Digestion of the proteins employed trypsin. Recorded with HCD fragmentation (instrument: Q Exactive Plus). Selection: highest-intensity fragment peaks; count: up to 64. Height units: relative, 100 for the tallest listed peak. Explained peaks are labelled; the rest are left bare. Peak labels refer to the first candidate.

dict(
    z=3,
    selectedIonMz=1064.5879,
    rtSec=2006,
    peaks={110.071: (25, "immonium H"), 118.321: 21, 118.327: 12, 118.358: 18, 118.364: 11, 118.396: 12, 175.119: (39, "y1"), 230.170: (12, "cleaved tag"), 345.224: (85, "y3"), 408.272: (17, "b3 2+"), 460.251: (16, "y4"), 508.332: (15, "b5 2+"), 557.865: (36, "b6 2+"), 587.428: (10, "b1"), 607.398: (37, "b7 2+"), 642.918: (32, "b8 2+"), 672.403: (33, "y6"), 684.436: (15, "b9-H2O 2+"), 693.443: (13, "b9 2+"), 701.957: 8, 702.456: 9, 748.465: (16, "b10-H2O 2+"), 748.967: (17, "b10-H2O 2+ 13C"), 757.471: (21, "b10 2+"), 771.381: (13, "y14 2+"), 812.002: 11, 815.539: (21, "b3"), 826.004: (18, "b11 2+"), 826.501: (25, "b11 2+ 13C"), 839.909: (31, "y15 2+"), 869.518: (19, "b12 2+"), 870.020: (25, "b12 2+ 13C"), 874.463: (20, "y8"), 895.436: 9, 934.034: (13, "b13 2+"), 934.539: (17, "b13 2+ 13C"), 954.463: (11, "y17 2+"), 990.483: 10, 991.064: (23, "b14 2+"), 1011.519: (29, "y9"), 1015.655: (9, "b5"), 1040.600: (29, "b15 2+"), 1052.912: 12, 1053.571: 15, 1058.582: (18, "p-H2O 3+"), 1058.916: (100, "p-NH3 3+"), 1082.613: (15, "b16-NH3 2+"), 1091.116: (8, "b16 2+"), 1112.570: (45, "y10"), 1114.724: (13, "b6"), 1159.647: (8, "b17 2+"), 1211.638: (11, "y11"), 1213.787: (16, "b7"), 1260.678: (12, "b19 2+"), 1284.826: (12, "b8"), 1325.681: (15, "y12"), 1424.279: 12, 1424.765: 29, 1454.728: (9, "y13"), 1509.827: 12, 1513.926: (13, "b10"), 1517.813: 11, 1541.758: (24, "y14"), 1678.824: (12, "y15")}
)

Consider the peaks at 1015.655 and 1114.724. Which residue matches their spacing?
The gap amounts to 99.069; the matching residue is valine (V) at residue mass 99.068.

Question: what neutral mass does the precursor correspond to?
3190.742 Da, i.e. (m/z − 1.00728) × 3.

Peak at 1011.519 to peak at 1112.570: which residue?
The match is threonine (T): gap 101.051, residue mass 101.048.

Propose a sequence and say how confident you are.
[+229.1629]-K[+229.1629]IDTVVVATQHSENVTHSDLVDAVR
Confidence in the match: firm

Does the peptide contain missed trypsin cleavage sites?
1 left uncut: after K1.

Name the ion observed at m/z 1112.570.
Peak at m/z 1112.570, assigned y10: the last 10 residues (THSDLVDAVR), charge 1+.

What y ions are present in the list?
y1, y3, y4, y6, y8, y9, y10, y11, y12, y13, y14, y15 and y17.

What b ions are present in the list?
b1, b3, b5, b6, b7, b8, b9, b10, b11, b12, b13, b14, b15, b16, b17 and b19.